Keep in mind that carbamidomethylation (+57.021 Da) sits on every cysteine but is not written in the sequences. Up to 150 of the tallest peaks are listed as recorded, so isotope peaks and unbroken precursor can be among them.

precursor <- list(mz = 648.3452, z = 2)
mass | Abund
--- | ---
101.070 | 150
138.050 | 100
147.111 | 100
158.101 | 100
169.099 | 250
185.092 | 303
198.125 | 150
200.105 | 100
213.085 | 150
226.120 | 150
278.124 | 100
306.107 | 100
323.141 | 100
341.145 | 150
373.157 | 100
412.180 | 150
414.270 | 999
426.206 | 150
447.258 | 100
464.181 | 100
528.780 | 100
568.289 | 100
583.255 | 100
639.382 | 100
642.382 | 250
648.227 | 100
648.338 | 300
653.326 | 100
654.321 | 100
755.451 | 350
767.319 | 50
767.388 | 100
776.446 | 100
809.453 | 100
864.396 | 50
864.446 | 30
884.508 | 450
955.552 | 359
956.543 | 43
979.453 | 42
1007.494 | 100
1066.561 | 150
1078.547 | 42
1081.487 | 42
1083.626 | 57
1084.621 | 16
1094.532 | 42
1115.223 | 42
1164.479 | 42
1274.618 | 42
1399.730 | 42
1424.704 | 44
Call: DPQAELIDPAVK 0.99
Precursor error: -0.8 ppm
Explained intensity: 63%
From protein: NAD(P)-binding Rossmann-fold superfamily protein (LOC101512909, A0A3Q7K714)
Location: 95-106
Protein's organism: Cicer arietinum
Neutral mass: 1294.676 Da
What each peak is:
414.270  y4
884.508  y8
955.552  y9
755.451  y7
185.092  a2
169.099  int(PA)
642.382  y6
101.070  imm Q
198.125  int(PQ-CO)
213.085  b2
226.120  int(PQ)
341.145  b3
412.180  b4
1066.561  y10-NH3
147.111  y1
323.141  b3-H2O
654.321  b6
767.388  b7
864.396  b8-H2O
979.453  b9

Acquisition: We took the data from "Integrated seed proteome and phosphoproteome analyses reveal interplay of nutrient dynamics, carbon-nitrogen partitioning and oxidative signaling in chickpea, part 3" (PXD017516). organism=Cicer arietinum. enzyme=trypsin. Acquisition instrument: TripleTOF 6600.